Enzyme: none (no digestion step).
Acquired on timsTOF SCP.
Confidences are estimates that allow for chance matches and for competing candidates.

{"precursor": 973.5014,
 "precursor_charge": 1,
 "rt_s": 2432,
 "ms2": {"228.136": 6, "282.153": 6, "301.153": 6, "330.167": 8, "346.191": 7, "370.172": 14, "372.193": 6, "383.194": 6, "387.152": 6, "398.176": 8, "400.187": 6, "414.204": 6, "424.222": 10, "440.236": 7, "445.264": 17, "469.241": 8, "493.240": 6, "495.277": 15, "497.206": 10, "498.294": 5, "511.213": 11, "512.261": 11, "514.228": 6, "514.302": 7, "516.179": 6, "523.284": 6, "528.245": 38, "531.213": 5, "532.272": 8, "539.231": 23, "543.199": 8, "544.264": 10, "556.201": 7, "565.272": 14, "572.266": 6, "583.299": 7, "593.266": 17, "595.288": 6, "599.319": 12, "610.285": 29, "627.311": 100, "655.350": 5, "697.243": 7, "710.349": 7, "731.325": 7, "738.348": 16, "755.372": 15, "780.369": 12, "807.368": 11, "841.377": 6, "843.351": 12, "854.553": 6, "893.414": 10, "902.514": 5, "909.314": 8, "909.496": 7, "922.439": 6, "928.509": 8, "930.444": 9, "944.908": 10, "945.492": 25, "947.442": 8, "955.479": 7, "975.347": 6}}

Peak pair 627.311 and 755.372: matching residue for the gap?
The interval measures 128.061 and matches glutamine (Q), residue mass 128.059.

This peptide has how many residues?
A total of 9 residues.

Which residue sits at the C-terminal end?
Leucine or isoleucine, L/I.

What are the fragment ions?
228.136 is b2 +NL; 414.204 is b4 +AD; 528.245 is b5 +N; 627.311 is b6 +V; 755.372 is b7 +Q; 511.213 is b5-NH3; 610.285 is b6-NH3; 738.348 is b7-NH3; 599.319 is a6; 955.479 is prec-H2O; 400.187 is internal ADNV

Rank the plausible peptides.
NLADNVQSI, almost certain, 99%

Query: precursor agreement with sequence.
The calculated value is m/z 973.4949, and the resulting error is +6.7 ppm.